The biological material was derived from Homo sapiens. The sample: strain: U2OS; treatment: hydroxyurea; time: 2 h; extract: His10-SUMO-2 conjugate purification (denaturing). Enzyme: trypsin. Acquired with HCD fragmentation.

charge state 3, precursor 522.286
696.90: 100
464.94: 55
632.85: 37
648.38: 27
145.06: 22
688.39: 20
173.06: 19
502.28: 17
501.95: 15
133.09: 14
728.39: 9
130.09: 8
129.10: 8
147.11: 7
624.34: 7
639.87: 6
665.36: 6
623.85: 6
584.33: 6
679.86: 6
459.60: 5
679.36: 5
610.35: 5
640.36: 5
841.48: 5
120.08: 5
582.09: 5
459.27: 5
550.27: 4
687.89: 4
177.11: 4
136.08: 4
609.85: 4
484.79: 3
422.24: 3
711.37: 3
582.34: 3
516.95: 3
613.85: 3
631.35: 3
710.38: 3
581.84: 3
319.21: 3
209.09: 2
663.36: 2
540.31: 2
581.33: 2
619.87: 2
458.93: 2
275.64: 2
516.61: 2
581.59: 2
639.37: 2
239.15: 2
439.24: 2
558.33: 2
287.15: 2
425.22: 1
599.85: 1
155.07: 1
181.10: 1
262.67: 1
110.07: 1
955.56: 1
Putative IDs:
1) (+43.01)-EPGQRLLFRFMK (99%)
Monoisotopic mass: 1563.8344 Da
Explained intensity: 59%
Bond coverage: 8 of 11
From protein: Transcription factor ETV6 (ETV6, P41212)
Precursor neutral mass: 1563.836 Da
Order not fixed by the main ion series: Q4-L6, F10-M11
Marked peaks:
| m/z | ion |
|---|---|
| 147.11 | y1 |
| 425.22 | y3 |
| 581.33 | y4 |
| 728.39 | y5 |
| 841.48 | y6 |
| 619.87 | y9(2+) |
| 648.38 | y10(2+) |
| 696.90 | y11(2+) |
| 464.94 | y11(3+) |
| 173.06 | b1 |
| 129.10 | y1-18 |
| 130.09 | y1-17 |
| 711.37 | y5-17 |
| 639.87 | y10-17(2+) |
| 688.39 | y11-17(2+) |
| 145.06 | a1 |
| 516.61 | p-17(3+) |
| 439.24 | PGQR internal |
| 120.08 | imm F |
| 516.95 | p-17(3+) 13C |